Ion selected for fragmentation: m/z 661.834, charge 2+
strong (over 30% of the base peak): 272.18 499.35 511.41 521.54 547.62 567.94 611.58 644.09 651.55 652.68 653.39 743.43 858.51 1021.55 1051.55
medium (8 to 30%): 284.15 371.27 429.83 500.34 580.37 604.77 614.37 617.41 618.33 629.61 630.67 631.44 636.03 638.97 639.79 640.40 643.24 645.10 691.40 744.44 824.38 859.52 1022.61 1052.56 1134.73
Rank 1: TSLYDEDKVPR, probability 99%
Modified residues: none | Theoretical neutral mass: 1321.6514 Da | Neutral mass: 1321.653 Da | Cleavage: one end was not made by the enzyme | Stretches of unproven order: P10-R11
Peak assignments:
- y2, 272.18
- b3-H2O, 284.15
- y3, 371.27
- y7^2, 429.83
- y4, 499.35
- y4 isotope, 500.34
- y8^2, 511.41
- y9^2, 567.94
- b5, 580.37
- y10^2, 611.58
- y5, 614.37
- p-H2O^2, 652.68
- b6-H2O, 691.40
- y6, 743.43
- y6 isotope, 744.44
- b7, 824.38
- y7, 858.51
- y7 isotope, 859.52
- y8, 1021.55
- y8 isotope, 1022.61
- b9, 1051.55
- b9 isotope, 1052.56
- y9, 1134.73

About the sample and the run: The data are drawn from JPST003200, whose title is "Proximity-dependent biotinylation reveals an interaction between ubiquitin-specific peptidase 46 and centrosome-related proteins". Sample organism: Mus musculus. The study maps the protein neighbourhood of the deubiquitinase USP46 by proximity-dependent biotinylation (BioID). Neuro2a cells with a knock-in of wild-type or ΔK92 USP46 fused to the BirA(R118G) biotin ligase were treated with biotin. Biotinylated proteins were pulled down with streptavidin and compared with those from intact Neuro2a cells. Sample conditions: strain: Neuro2a; material: cells; treatment: biotin; extract: streptavidin pull-down, SDS-PAGE gel slice, in-gel trypsin digest; method: nanoLC C18, LTQ-Orbitrap Velos Pro, data-dependent CID. Proteins were digested with trypsin. Fragment tolerance: 0.5 m/z.